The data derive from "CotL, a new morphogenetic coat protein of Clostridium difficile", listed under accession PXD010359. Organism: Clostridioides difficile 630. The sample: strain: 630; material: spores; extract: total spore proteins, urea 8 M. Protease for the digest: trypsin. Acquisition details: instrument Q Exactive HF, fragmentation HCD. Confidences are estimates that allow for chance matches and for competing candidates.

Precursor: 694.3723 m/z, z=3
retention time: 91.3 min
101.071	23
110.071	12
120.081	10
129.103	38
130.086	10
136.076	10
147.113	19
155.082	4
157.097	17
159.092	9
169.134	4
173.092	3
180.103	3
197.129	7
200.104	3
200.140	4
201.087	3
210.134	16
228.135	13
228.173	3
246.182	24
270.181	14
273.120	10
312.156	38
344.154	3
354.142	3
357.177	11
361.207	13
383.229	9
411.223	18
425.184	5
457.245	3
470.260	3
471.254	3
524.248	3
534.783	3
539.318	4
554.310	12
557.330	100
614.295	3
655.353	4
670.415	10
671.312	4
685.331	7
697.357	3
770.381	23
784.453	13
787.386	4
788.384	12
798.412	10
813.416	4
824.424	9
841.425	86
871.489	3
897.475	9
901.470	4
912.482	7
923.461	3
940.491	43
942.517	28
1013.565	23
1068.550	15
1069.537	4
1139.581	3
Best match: [+43.0058]-ILFHTDAVQATGNIPVDVK (0.90)
Elemental formula: C93H149N25O29
Precursor mass error: -0.1 ppm
Matched intensity: 83%
Bonds covered: 15 of 18
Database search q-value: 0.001
From protein: Cysteine desulfurase IscS (iscS2, Q18BE4)
Position in protein: 174-192
Organism: Clostridioides difficile
Precursor neutral mass: 2080.095 Da
Residues the ladder does not order: F3-H4, T11-G12, P15-V16
Peak identities: [(101.071, "immonium Q"), (110.071, "immonium H"), (120.081, "immonium F"), (129.103, "a1"), (130.086, "y1-NH3"), (147.113, "y1"), (155.082, "int(AT-H2O)"), (157.097, "b1"), (169.134, "int(PV-CO)"), (173.092, "int(AT)"), (197.129, "int(PV)"), (200.104, "int(QA)"), (200.140, "int(VQ-CO)"), (228.135, "int(VQ)"), (228.173, "y2-H2O"), (246.182, "y2"), (270.181, "b2"), (273.120, "int(TGN)"), (312.156, "int(PVD)"), (344.154, "int(ATGN)"), (354.142, "int(HTD)"), (361.207, "y3"), (411.223, "int(PVDV)"), (534.783, "b9(2+)"), (539.318, "y5-H2O"), (554.310, "b4"), (557.330, "y5"), (655.353, "b5"), (670.415, "y6"), (697.357, "b13-H2O(2+)"), (770.381, "b6"), (784.453, "y7"), (824.424, "y16-NH3(2+)"), (841.425, "b7"), (897.475, "y17-H2O(2+)"), (940.491, "b8"), (942.517, "y9"), (1013.565, "y10"), (1068.550, "b9"), (1139.581, "b10")]